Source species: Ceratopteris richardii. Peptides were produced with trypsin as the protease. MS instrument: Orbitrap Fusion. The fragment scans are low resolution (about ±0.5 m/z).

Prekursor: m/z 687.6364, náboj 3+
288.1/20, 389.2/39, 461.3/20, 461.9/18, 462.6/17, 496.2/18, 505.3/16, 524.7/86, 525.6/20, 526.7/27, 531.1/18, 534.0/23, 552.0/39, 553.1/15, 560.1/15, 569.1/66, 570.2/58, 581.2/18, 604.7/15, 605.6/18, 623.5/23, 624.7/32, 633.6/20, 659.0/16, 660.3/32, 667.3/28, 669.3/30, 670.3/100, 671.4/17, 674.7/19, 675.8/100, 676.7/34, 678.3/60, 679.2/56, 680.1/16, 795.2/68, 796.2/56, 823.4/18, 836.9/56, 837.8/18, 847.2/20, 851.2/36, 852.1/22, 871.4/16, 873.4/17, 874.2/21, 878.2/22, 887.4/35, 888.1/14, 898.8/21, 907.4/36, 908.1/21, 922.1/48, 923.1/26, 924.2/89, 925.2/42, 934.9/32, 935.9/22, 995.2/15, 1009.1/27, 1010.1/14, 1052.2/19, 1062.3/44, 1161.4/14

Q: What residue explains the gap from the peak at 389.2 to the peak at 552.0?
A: The gap is 162.8, which matches tyrosine (Y), residue mass 163.1.

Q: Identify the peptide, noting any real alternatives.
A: M(+15.99)VYDYYASGAEDQYTLR, high

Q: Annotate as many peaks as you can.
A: 288.1: y2, 389.2: y3, 462.6: y7++, 496.2: b8-H2O++, 505.3: b8++, 526.7: y9++, 534.0: y4-H2O or b9++, 552.0: y4, 553.1: y4 13C, 560.1: b10-H2O++, 569.1: b10++, 605.6: y11++, 624.7: b11-H2O++, 633.6: b11++, 795.2: y6, 836.9: b14++, 851.2: b6, 852.1: b6 13C, 878.2: b15-H2O++, 887.4: b15++, 908.1: y15++, 922.1: b7, 923.1: b7 13C, 924.2: y7, 925.2: y7 13C, 934.9: b16-H2O++, 995.2: y8, 1009.1: b8, 1010.1: b8 13C, 1052.2: y9

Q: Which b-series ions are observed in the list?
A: b6, b7, b8, b10, b11, b14 and b15.